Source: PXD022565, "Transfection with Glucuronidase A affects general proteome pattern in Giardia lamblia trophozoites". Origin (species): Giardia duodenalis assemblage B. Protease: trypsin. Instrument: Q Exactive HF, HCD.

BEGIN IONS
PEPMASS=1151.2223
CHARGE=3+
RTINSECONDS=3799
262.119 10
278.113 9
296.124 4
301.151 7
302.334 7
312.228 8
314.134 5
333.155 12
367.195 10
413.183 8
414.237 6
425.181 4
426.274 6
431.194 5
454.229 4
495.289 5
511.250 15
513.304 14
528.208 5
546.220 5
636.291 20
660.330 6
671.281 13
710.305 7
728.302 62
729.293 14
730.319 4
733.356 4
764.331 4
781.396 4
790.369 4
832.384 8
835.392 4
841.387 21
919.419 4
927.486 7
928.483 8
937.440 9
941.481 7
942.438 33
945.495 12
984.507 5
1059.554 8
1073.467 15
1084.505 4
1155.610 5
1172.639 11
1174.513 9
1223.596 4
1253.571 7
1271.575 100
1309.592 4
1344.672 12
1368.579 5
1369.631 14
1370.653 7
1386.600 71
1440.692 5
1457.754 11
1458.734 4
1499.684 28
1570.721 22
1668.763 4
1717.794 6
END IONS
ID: IVVNSPSTFGGIGDLYNFALDPTMTIGC(+57.02)GSYGK [low] / IVVNSPSTFGGIGDLYNFAIDPTMTIGC(+57.02)GSYGK [low]
Leucine and isoleucine cannot be told apart here.
Observed mass: 3450.645 Da
Labelled peaks for the first candidate:
262.119 int. NF
278.113 int. YN
296.124 int. DPT-H2O
301.151 int. VNS
312.228 b3
314.134 int. DPT
333.155 int. NFA
367.195 y3
425.181 int. YNF
426.274 b4
431.194 int. PTMT
454.229 y4
495.289 b5-H2O
511.250 y5
513.304 b5
636.291 y12^2
671.281 y6
728.302 y7
841.387 y8
927.486 b9-H2O
928.483 b9-NH3
942.438 y9
945.495 b9
984.507 b10-H2O
1059.554 b11
1073.467 y10
1155.610 b12-NH3
1172.639 b12
1174.513 y11
1253.571 y12-H2O
1271.575 y12
1344.672 b14
1368.579 y13-H2O
1369.631 y26-NH3^2
1386.600 y13
1457.754 b15
1499.684 y14
1570.721 y15
1717.794 y16